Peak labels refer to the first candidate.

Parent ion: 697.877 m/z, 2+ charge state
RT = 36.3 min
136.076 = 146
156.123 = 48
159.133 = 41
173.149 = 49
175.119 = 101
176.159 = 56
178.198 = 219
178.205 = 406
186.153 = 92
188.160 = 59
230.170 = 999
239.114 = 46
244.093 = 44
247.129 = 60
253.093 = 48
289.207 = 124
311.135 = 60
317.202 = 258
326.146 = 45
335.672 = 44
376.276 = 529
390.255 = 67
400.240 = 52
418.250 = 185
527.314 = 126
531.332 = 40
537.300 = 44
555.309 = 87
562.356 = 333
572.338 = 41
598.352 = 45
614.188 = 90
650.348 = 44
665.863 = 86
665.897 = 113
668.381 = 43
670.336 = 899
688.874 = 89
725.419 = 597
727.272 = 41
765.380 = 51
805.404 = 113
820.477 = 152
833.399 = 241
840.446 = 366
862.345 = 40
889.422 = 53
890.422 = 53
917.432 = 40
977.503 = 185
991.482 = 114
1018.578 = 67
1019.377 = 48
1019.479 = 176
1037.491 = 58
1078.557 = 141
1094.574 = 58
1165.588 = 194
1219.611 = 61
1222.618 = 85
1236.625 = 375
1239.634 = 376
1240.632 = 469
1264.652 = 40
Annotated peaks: 376.276 y1, 562.356 y2, 725.419 y3, 840.446 y4, 977.503 y5, 1078.557 y6, 317.202 b1, 418.250 b2, 555.309 b3, 670.336 b4, 335.672 b4++, 833.399 b5, 1019.479 b6, 400.240 b2-H2O, 537.300 b3-H2O, 289.207 a1, 390.255 a2, 527.314 a3, 805.404 a5, 991.482 a6, 688.874 precursor-H2O++, 239.114 TH internal, 253.093 HD internal, 136.076 Imm-Y, 230.170 whole tag
ID: [TMT6plex]-STHDYWK[TMT6plex]
Confidence: 99%
Other contenders: none
Mods: a TMT 6/10/11-plex tag on the N-terminus and a TMT 6/10/11-plex tag on K7 | Formula: C59[13C]8H97N13[15N]2O17 | Matched intensity: 60% | Bond coverage: 6 of 6 | Protein's organism: Mus musculus | Neutral mass: 1393.739 Da | Stretches of unproven order: none

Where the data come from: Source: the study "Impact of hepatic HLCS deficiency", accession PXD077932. Material from Mus musculus was analysed. Experimental condition: run type: fraction series; material: liver; genotype: Hlcs floxed; time: 24 h fasted; tmt mix: eGFP-injected control and iCre-injected Hlcs liver knockout; fraction: 3. Peptides were generated by digestion with trypsin. The instrument was Orbitrap Fusion Lumos, and the fragmentation method was HCD.